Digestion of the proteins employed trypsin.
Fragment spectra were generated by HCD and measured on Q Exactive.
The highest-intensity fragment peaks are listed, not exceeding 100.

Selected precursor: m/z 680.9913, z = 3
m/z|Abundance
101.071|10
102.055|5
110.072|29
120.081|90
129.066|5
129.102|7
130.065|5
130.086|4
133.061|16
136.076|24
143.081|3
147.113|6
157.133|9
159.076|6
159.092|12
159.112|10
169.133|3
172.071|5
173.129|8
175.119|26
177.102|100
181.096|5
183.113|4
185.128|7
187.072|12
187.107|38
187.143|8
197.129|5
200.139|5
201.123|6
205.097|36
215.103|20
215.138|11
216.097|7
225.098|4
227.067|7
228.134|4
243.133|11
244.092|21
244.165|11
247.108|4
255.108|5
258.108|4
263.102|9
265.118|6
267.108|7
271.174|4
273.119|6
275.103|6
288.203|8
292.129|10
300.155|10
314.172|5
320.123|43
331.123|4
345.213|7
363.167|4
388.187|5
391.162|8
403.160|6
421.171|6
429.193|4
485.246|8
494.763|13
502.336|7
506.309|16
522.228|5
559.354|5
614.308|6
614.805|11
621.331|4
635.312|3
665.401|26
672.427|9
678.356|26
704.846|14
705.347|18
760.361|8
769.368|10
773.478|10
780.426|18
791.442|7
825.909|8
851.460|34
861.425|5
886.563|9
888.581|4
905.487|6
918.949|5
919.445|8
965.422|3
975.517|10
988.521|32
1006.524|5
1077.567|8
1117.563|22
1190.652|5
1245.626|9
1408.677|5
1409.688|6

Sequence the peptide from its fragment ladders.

For the precursor at m/z 680.9913 in charge state 3+, the neutral mass is 2039.952 Da.

In the y series, reading runs from the C-terminus and begins at water plus a proton (19.018):
y1 175.119: +156.101 = R
y2 288.203: +113.084 = L/I
y4 502.336: +214.133 = a gap that could be L/I + T
y5 665.401: +163.065 = Y
y6 780.426: +115.025 = D
y7 851.460: +71.034 = A
y8 988.521: +137.061 = H
y9 1117.563: +129.042 = E
y10 1245.626: +128.063 = Q
y11 1408.677: +163.051 = Y
Subtracting the last y ion from MH+: 632.28 = a gap of unknown composition

b series, read from the N-terminus, beginning at a proton (1.007):
b2 205.097: +204.090 = a gap that could be F + G
b3 320.123: +115.026 = D
b4 391.162: +71.039 = A

Joining the ladders at b 391.162 and y 1408.677: 242.13 = a gap that could be E + L/I, or K + N

Combined: [gap 204.090]DA[gap 242.13]YQEHADY[gap 214.133]LR. These steps give only the mass of each gap. Read L as L or I.

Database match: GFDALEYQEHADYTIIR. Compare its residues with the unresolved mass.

204.090 Da is GF, whose residues add up to 204.090.
242.13 Da is LE, whose residues add up to 242.127.
214.133 Da is TI, whose residues add up to 214.132.
Total: 2039.959 Da calculated, 2039.952 Da from the precursor.

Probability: 0.99
Peak identities:
- 175.119: y1
- 288.203: y2
- 502.336: y4
- 665.401: y5
- 780.426: y6
- 851.460: y7
- 988.521: y8
- 494.763: y8^2
- 1117.563: y9
- 1245.626: y10
- 1408.677: y11
- 704.846: y11^2
- 769.368: y12^2
- 825.909: y13^2
- 861.425: y14^2
- 918.949: y15^2
- 205.097: b2
- 320.123: b3
- 391.162: b4
- 271.174: y2-NH3
- 614.308: y10-H2O^2
- 614.805: y10-NH3^2
- 760.361: y12-H2O^2
- 177.102: a2
- 292.129: a3
- 363.167: a4
- 157.133: internal AL-CO
- 159.076: internal DA-CO
- 185.128: internal AL
- 187.072: internal DA
- 187.143: internal TI-CO
- 197.129: internal TI-H2O
- 215.138: internal TI
- 243.133: internal LE
- 247.108: internal YT-H2O
- 258.108: internal QE
- 263.102: internal FD
- 265.118: internal YT
- 267.108: internal EH
- 300.155: internal DAL
- 314.172: internal ALE
- 403.160: internal EYQ-H2O
- 421.171: internal EYQ
- 101.071: imm(Q)
- 102.055: imm(E)
- 110.072: imm(H)
- 120.081: imm(F)
- 136.076: imm(Y)
- 705.347: y11^2 iso1
- 919.445: y15^2 iso1
- 1409.688: y11 iso1